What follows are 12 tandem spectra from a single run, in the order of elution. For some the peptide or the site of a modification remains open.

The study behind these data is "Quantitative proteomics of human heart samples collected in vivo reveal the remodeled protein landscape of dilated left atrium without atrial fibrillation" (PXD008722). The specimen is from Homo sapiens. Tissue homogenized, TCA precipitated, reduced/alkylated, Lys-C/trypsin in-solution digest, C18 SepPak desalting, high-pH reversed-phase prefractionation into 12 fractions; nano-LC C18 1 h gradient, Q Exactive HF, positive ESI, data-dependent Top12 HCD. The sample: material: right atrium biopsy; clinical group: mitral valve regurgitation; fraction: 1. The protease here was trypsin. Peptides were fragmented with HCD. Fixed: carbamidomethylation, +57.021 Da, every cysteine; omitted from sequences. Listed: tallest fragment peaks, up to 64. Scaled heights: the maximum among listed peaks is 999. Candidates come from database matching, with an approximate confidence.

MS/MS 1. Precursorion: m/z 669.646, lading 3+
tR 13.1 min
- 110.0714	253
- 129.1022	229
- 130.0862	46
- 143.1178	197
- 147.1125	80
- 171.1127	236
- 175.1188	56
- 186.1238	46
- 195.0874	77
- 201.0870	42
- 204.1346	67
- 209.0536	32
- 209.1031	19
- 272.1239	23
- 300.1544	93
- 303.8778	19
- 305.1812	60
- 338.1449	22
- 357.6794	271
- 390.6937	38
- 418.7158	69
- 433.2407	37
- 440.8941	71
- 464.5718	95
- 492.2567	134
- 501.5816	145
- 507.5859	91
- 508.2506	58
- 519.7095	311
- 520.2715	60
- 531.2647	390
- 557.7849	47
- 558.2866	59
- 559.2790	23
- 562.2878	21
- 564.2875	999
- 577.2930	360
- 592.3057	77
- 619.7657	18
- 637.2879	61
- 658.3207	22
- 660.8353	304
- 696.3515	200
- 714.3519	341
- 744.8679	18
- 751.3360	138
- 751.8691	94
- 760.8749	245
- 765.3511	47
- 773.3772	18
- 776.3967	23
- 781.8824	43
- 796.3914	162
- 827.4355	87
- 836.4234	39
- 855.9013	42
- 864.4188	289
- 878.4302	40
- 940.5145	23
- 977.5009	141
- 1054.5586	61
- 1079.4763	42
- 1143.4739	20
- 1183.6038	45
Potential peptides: none found

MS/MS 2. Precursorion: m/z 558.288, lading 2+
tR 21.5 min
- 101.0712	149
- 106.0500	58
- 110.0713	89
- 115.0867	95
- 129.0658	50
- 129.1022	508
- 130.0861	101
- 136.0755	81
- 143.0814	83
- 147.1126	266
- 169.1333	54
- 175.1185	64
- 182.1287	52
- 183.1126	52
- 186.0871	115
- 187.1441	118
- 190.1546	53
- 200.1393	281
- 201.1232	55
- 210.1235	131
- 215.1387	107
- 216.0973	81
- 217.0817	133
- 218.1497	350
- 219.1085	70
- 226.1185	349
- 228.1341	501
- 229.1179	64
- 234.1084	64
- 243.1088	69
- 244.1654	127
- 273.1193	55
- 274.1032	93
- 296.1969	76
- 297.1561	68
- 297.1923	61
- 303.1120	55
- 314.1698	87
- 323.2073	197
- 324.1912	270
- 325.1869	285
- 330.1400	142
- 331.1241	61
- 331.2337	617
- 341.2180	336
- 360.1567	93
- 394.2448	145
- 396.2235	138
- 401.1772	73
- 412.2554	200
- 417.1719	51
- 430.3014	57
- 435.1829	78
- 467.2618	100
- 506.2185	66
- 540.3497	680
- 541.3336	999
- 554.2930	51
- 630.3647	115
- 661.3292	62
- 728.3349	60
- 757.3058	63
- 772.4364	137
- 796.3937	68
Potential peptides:
1. LTPQVAASGGQS (very likely)
Modifications: none
Share of listed intensity explained: 13%
Marked peaks:
- 101.0712	149 (immonium Q)
- 106.0500	58 (y1)
- 110.0713	89 (?)
- 115.0867	95 (?)
- 129.0658	50 (?)
- 129.1022	508 (?)
- 130.0861	101 (?)
- 136.0755	81 (?)
- 143.0814	83 (?)
- 147.1126	266 (?)
- 169.1333	54 (?)
- 175.1185	64 (?)
- 182.1287	52 (?)
- 183.1126	52 (?)
- 186.0871	115 (?)
- 187.1441	118 (a2)
- 190.1546	53 (?)
- 200.1393	281 (?)
- 201.1232	55 (?)
- 210.1235	131 (?)
- 215.1387	107 (b2)
- 216.0973	81 (y2-H2O)
- 217.0817	133 (y2-NH3)
- 218.1497	350 (?)
- 219.1085	70 (?)
- 226.1185	349 (?)
- 228.1341	501 (?)
- 229.1179	64 (?)
- 234.1084	64 (y2)
- 243.1088	69 (?)
- 244.1654	127 (?)
- 273.1193	55 (y3-H2O)
- 274.1032	93 (y3-NH3)
- 296.1969	76 (?)
- 297.1561	68 (?)
- 297.1923	61 (?)
- 303.1120	55 (?)
- 314.1698	87 (?)
- 323.2073	197 (?)
- 324.1912	270 (?)
- 325.1869	285 (?)
- 330.1400	142 (y4-H2O)
- 331.1241	61 (y4-NH3)
- 331.2337	617 (?)
- 341.2180	336 (?)
- 360.1567	93 (?)
- 394.2448	145 (?)
- 396.2235	138 (?)
- 401.1772	73 (?)
- 412.2554	200 (?)
- 417.1719	51 (y5-H2O)
- 430.3014	57 (?)
- 435.1829	78 (y5)
- 467.2618	100 (?)
- 506.2185	66 (y6)
- 540.3497	680 (?)
- 541.3336	999 (?)
- 554.2930	51 (?)
- 630.3647	115 (?)
- 661.3292	62 (?)
- 728.3349	60 (?)
- 757.3058	63 (?)
- 772.4364	137 (?)
- 796.3937	68 (?)

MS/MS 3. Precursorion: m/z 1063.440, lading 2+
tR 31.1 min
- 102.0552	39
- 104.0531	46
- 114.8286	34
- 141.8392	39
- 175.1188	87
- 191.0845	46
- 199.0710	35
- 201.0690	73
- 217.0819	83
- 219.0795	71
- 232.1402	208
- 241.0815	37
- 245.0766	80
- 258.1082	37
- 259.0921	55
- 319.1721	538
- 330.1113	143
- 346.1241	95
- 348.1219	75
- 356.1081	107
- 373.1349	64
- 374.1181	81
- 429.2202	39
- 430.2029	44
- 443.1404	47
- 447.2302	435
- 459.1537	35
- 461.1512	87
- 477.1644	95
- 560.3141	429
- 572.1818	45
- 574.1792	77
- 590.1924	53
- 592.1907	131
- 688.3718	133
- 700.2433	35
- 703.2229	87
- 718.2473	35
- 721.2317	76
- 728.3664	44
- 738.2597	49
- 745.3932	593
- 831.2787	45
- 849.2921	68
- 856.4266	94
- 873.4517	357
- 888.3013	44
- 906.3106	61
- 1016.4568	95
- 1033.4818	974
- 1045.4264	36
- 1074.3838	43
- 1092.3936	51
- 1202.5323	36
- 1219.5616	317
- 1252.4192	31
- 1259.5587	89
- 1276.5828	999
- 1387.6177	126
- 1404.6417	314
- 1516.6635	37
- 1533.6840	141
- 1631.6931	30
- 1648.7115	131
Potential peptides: no reliable match

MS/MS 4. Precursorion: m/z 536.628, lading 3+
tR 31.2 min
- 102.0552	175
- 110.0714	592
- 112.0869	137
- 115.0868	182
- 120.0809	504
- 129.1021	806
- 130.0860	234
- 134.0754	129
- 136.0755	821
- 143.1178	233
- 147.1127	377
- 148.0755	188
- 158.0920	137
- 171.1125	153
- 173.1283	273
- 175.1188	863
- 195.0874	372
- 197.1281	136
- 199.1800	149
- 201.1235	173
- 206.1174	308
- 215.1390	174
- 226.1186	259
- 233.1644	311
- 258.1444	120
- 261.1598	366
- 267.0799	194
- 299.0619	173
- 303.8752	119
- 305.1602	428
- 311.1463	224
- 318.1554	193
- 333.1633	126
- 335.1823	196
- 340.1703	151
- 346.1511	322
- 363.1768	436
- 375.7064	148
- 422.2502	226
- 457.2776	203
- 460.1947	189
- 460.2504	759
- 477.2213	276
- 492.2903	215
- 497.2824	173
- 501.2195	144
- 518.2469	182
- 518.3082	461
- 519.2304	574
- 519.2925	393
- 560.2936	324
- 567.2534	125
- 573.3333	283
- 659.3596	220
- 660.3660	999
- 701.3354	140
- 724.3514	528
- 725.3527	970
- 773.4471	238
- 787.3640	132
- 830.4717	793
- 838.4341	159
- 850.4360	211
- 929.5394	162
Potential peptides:
1. GHKVPCVGLSIGVER (near certain)
Modifications: only the fixed ones
Share of listed intensity explained: 30%
Marked peaks:
- 102.0552	175 (immonium E)
- 110.0714	592 (immonium H)
- 112.0869	137 (immonium R-NH3)
- 115.0868	182 (?)
- 120.0809	504 (?)
- 129.1021	806 (?)
- 130.0860	234 (?)
- 134.0754	129 (?)
- 136.0755	821 (?)
- 143.1178	233 (?)
- 147.1127	377 (?)
- 148.0755	188 (?)
- 158.0920	137 (y1-NH3)
- 171.1125	153 (?)
- 173.1283	273 (?)
- 175.1188	863 (y1)
- 195.0874	372 (b2)
- 197.1281	136 (?)
- 199.1800	149 (?)
- 201.1235	173 (?)
- 206.1174	308 (?)
- 215.1390	174 (?)
- 226.1186	259 (?)
- 233.1644	311 (?)
- 258.1444	120 (internal-GLS)
- 261.1598	366 (?)
- 267.0799	194 (?)
- 299.0619	173 (?)
- 303.8752	119 (?)
- 305.1602	428 (?)
- 311.1463	224 (?)
- 318.1554	193 (?)
- 333.1633	126 (?)
- 335.1823	196 (?)
- 340.1703	151 (b6²⁺)
- 346.1511	322 (?)
- 363.1768	436 (?)
- 375.7064	148 (?)
- 422.2502	226 (b4)
- 457.2776	203 (?)
- 460.1947	189 (?)
- 460.2504	759 (y4)
- 477.2213	276 (?)
- 492.2903	215 (?)
- 497.2824	173 (?)
- 501.2195	144 (?)
- 518.2469	182 (?)
- 518.3082	461 (?)
- 519.2304	574 (?)
- 519.2925	393 (?)
- 560.2936	324 (?)
- 567.2534	125 (?)
- 573.3333	283 (y5)
- 659.3596	220 (?)
- 660.3660	999 (y6)
- 701.3354	140 (?)
- 724.3514	528 (?)
- 725.3527	970 (?)
- 773.4471	238 (y7)
- 787.3640	132 (?)
- 830.4717	793 (y8)
- 838.4341	159 (?)
- 850.4360	211 (?)
- 929.5394	162 (y9)

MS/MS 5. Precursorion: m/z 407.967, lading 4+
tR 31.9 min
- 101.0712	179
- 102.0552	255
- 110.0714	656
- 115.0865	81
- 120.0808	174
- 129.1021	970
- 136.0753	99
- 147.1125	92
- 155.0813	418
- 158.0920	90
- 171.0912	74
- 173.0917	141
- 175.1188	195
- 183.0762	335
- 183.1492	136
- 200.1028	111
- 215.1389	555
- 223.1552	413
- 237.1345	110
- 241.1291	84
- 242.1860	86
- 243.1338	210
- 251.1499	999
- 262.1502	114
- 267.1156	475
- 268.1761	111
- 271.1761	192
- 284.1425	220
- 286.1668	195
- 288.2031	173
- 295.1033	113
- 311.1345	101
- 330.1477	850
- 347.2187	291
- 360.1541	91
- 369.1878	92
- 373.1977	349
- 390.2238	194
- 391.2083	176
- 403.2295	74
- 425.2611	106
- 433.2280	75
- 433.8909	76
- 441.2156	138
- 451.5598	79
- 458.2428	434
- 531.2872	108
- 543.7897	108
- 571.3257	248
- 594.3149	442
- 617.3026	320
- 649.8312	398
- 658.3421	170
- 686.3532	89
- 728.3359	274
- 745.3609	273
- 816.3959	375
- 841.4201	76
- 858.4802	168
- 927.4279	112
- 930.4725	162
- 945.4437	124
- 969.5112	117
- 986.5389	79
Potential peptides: no confident match

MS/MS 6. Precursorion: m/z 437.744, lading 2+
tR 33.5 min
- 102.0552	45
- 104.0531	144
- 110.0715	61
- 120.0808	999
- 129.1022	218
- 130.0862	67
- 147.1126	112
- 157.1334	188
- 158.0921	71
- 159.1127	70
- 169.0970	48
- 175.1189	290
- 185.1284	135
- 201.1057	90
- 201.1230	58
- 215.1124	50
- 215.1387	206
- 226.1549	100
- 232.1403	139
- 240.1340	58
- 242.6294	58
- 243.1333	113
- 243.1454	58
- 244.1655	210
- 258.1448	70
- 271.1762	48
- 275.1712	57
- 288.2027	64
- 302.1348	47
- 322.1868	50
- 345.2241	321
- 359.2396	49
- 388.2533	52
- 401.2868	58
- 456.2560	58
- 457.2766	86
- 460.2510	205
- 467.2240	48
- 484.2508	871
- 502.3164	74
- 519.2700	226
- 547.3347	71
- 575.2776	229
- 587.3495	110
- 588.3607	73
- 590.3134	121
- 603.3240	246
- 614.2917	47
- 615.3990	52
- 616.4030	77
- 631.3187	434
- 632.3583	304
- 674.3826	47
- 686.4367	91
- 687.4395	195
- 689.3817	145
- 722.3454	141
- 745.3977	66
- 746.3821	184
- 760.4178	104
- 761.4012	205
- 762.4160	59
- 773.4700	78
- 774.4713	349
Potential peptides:
1. LEICALR (very likely)
2. LELCALR (long shot)
Leucine and isoleucine cannot be told apart here.
Modifications: only the fixed ones
Share of listed intensity explained: 17%
Marked peaks (top candidate):
- 102.0552	45 (immonium E)
- 104.0531	144 (?)
- 110.0715	61 (?)
- 120.0808	999 (?)
- 129.1022	218 (?)
- 130.0862	67 (?)
- 147.1126	112 (?)
- 157.1334	188 (?)
- 158.0921	71 (y1-NH3)
- 159.1127	70 (?)
- 169.0970	48 (?)
- 175.1189	290 (y1)
- 185.1284	135 (?)
- 201.1057	90 (?)
- 201.1230	58 (?)
- 215.1124	50 (?)
- 215.1387	206 (a2)
- 226.1549	100 (?)
- 232.1403	139 (?)
- 240.1340	58 (?)
- 242.6294	58 (?)
- 243.1333	113 (b2)
- 243.1454	58 (?)
- 244.1655	210 (?)
- 258.1448	70 (?)
- 271.1762	48 (y2-NH3)
- 275.1712	57 (?)
- 288.2027	64 (y2)
- 302.1348	47 (?)
- 322.1868	50 (?)
- 345.2241	321 (?)
- 359.2396	49 (y3)
- 388.2533	52 (?)
- 401.2868	58 (?)
- 456.2560	58 (?)
- 457.2766	86 (?)
- 460.2510	205 (?)
- 467.2240	48 (?)
- 484.2508	871 (?)
- 502.3164	74 (?)
- 519.2700	226 (y4)
- 547.3347	71 (?)
- 575.2776	229 (?)
- 587.3495	110 (?)
- 588.3607	73 (?)
- 590.3134	121 (?)
- 603.3240	246 (?)
- 614.2917	47 (?)
- 615.3990	52 (?)
- 616.4030	77 (?)
- 631.3187	434 (?)
- 632.3583	304 (y5)
- 674.3826	47 (?)
- 686.4367	91 (?)
- 687.4395	195 (?)
- 689.3817	145 (?)
- 722.3454	141 (?)
- 745.3977	66 (?)
- 746.3821	184 (?)
- 760.4178	104 (?)
- 761.4012	205 (y6)
- 762.4160	59 (?)
- 773.4700	78 (?)
- 774.4713	349 (?)

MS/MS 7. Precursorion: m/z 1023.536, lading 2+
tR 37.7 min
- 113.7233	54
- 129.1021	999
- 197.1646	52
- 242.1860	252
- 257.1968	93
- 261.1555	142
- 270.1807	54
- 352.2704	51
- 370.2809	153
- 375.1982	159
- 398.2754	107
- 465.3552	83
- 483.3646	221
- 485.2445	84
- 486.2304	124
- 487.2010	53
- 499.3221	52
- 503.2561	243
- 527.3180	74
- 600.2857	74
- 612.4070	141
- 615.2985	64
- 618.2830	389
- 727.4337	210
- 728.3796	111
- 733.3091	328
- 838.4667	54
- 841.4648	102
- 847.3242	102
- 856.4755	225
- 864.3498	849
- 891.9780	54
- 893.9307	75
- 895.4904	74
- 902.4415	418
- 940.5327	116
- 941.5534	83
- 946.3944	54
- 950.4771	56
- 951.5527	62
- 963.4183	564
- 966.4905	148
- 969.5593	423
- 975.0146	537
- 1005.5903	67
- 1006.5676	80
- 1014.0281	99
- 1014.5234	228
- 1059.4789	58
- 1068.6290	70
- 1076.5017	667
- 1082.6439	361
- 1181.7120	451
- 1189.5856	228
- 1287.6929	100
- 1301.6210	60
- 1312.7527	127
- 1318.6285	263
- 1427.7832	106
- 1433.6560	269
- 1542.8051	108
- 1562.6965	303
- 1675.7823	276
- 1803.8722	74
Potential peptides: not identified

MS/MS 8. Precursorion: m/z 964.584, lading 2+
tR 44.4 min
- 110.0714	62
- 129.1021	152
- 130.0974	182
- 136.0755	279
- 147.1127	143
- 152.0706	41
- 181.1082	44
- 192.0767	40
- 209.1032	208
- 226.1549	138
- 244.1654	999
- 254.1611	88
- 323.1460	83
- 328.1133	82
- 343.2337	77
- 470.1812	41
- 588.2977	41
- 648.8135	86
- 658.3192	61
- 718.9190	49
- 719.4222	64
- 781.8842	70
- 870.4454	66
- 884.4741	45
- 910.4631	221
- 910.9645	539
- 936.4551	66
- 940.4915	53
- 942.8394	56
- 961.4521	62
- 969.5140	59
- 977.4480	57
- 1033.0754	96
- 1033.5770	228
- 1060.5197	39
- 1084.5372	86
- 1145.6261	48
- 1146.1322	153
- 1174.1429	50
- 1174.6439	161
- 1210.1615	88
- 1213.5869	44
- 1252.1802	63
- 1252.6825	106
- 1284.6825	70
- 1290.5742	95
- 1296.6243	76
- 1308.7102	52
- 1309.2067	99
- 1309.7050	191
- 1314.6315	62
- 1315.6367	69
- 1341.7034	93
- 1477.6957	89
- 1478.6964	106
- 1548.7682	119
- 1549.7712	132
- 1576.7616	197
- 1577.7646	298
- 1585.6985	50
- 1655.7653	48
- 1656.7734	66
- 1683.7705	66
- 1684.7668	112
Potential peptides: none found

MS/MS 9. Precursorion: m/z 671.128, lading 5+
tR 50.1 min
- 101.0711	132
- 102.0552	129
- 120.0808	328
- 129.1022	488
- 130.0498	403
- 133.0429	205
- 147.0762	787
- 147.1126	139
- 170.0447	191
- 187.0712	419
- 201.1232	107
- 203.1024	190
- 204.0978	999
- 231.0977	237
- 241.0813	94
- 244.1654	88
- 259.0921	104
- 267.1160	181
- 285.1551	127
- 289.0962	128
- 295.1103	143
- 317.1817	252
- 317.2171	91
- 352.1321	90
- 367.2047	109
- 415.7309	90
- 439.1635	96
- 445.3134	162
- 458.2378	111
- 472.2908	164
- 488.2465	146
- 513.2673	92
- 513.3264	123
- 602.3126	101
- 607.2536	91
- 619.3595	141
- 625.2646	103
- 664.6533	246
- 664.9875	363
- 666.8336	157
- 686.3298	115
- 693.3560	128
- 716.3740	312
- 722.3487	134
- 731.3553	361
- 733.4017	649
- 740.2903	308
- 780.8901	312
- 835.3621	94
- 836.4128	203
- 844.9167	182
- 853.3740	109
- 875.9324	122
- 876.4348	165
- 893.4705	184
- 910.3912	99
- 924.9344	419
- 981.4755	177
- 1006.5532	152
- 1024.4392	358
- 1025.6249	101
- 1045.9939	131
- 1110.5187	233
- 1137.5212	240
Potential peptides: unidentified
Part of the spectrum fits: M[Oxidation]FGSSVDLGNLGQ, 2+, precursor 670.81. Ions: 147.0762: y1; 204.0978: y2; 295.1103: b2; 317.1817: y3; 352.1321: b3; 439.1635: b4; 488.2465: y5; 625.2646: b6; 740.2903: b7; 853.3740: b8; 910.3912: b9; 1024.4392: b10; 1137.5212: b11

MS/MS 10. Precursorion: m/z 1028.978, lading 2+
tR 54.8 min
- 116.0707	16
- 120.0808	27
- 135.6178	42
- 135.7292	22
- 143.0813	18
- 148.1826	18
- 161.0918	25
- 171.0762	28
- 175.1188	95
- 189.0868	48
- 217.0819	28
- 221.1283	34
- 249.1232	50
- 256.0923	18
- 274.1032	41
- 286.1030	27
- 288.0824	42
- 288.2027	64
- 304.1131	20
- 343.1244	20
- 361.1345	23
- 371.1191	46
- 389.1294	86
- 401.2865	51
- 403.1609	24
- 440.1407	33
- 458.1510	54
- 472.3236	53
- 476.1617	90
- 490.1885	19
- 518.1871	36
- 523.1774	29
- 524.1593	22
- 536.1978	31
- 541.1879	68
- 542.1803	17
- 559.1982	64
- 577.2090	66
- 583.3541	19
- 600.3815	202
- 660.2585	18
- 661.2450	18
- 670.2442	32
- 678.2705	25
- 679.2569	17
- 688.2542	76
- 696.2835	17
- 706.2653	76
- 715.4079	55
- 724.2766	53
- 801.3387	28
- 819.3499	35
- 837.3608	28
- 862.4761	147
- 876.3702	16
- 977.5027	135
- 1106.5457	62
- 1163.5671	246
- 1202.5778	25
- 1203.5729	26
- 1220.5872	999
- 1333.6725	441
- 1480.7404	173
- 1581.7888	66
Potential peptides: none found

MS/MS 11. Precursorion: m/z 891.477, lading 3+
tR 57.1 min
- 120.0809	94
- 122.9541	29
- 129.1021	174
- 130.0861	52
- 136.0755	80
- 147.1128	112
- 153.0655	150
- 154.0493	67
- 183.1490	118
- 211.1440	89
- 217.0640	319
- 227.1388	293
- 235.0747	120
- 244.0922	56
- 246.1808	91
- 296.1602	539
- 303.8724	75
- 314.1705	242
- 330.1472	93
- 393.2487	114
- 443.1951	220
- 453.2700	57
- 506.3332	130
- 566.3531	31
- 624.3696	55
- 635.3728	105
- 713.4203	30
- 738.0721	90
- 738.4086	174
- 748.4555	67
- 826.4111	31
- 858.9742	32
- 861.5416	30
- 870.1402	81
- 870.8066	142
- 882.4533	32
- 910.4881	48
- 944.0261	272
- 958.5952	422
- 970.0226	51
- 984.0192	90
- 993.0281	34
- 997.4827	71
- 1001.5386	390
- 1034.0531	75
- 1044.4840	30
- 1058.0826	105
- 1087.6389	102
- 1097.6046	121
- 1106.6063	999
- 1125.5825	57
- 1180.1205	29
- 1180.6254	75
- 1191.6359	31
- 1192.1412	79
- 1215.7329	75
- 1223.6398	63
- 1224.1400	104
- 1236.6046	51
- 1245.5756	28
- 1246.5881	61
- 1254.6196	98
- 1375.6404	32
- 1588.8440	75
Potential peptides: no confident match

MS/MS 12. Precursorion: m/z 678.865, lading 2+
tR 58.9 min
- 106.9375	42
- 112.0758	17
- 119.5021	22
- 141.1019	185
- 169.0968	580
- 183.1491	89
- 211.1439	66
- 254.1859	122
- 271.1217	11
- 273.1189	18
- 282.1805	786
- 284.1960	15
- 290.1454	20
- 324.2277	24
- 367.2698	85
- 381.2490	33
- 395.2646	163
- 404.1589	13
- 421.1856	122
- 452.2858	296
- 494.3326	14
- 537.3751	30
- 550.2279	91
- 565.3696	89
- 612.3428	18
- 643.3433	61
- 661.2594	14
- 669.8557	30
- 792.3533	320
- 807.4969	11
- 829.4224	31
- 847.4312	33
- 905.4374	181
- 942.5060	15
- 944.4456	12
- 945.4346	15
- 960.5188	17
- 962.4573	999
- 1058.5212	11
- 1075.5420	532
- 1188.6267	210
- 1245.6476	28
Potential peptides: unknown